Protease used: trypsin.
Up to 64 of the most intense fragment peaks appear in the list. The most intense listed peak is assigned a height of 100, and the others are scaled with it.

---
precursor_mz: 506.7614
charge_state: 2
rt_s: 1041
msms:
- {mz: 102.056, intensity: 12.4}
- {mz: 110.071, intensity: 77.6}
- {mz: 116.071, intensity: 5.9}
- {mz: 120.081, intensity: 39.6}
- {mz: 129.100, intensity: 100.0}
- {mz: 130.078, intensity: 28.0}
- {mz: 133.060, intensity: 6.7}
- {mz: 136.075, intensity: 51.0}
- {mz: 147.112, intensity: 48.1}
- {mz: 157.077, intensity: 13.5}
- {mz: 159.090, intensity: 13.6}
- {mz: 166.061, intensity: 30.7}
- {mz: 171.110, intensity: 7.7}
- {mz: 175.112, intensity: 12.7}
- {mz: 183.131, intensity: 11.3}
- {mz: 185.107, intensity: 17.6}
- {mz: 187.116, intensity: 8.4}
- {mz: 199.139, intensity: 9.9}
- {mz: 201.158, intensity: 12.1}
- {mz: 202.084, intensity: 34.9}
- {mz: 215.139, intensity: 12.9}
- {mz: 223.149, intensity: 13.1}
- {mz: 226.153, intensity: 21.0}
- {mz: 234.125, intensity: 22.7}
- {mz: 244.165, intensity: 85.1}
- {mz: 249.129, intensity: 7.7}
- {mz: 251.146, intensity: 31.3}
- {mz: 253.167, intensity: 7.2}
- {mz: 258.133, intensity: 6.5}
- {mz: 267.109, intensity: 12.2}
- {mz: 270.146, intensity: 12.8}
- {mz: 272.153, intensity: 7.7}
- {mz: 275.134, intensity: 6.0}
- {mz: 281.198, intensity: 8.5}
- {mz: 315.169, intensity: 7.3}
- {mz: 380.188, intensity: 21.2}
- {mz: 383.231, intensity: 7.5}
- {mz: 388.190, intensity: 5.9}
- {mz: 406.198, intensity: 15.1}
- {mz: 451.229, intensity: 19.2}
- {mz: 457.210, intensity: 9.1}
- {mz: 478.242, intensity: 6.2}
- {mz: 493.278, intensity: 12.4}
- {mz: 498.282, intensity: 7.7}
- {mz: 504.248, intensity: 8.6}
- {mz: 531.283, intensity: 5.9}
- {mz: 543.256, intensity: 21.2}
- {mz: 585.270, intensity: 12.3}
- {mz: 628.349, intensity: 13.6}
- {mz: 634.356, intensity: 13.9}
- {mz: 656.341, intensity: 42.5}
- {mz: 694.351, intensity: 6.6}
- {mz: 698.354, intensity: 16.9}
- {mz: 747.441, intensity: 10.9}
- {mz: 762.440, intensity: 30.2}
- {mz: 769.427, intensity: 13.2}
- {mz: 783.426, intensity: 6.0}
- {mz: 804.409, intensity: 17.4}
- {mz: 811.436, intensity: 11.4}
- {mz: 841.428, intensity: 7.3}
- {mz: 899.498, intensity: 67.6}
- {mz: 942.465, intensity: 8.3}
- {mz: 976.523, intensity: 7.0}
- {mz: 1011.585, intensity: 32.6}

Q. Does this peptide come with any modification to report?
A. Yes. Mods: oxidation on M6.

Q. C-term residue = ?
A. Lysine (K).

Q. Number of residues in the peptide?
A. Its length is 8 residues.

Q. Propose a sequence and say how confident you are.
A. SNLLQM(ox)YK
Reliability: 99%

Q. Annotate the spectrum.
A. immonium Y (136.08) | y1 (147.11) | b2 (202.08) | b3 (315.17) | y3 (457.21) | y4 (585.27) | y5-CH4SO (634.36) | y5 (698.35) | y6-CH4SO (747.44) | y6 (811.44)
Likely also present: IHELYLPK [z=2] - y2 (244.17) | b4 (493.28) | b5 (656.34) | y6 (762.44) | b6 (769.43) | y7 (899.50)